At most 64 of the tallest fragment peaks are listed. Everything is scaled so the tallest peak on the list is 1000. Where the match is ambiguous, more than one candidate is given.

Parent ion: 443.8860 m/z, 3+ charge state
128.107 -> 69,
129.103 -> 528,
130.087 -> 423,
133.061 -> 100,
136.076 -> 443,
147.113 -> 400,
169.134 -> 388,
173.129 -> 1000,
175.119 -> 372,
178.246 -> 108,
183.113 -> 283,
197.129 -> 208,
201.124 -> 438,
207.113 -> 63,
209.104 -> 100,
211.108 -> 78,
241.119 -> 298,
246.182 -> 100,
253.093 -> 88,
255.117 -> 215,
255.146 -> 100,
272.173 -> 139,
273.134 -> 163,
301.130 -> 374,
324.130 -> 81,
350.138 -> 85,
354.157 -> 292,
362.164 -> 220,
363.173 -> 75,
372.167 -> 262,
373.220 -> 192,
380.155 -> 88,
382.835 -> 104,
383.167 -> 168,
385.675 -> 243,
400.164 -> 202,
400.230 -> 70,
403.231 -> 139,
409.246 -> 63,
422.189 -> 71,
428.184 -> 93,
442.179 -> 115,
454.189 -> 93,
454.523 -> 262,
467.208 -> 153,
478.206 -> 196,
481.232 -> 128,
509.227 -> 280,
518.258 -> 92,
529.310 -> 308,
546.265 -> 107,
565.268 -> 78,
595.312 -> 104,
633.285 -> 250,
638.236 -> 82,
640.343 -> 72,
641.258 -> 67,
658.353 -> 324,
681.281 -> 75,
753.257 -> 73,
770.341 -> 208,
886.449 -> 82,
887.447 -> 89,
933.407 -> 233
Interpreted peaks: y1 147.113, y5 403.231, y6 518.258, y7 633.285, y8 770.341, y8 2+ 385.675, y9 933.407, y9 2+ 467.208, y11 2+ 565.268, b2 201.124, y1-H2O 129.103, y1-NH3 130.087, b2-H2O 183.113, a2 173.129, imm(Y) 136.076
Assignment: TVPVYHDDAGGAK
Match confidence: 0.99
Modifications: none
Formula: C58H88N16O20
Precursor mass error: +0.1 ppm
Bonds covered: 7 of 12
Measured neutral mass: 1328.636 Da
Specificity: one end was not made by the enzyme
Stretches of unproven order: T1-V2, P3-V4, A9-A12

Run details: Sample species: Moorella thermoacetica ATCC 39073. Sample details: strain: ATCC 39073. Enzyme used for proteolysis: trypsin. Instrument: Orbitrap Fusion Lumos (fragmentation by HCD).